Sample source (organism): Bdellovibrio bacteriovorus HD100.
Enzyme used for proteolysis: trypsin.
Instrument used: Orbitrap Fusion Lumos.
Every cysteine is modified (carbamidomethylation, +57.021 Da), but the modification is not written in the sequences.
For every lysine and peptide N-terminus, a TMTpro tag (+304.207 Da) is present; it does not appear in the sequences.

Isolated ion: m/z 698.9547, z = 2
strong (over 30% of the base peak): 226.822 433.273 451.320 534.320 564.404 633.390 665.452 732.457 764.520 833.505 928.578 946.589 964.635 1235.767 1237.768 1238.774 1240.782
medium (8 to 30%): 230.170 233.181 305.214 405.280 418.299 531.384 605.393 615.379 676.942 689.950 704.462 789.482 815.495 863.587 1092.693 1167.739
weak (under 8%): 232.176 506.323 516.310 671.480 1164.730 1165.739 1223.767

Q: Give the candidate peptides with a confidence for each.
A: QTVVTIK
Probability: 99%

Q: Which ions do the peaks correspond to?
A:
whole tag: 305.214
a(1): 405.280
b(1): 433.273
y(1): 451.320
a(2): 506.323
b(2)-18: 516.310
b(2): 534.320
y(2): 564.404
a(3): 605.393
b(3)-18: 615.379
b(3): 633.390
y(3): 665.452
parent-18^2: 689.950
a(4): 704.462
b(4): 732.457
y(4): 764.520
b(5)-18: 815.495
b(5): 833.505
y(5): 863.587
b(6)-18: 928.578
b(6): 946.589
y(6): 964.635

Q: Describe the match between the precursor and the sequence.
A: The computed m/z is 698.9546; the error is therefore +0.1 ppm.

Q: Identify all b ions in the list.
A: b1, b2, b3, b4, b5 and b6.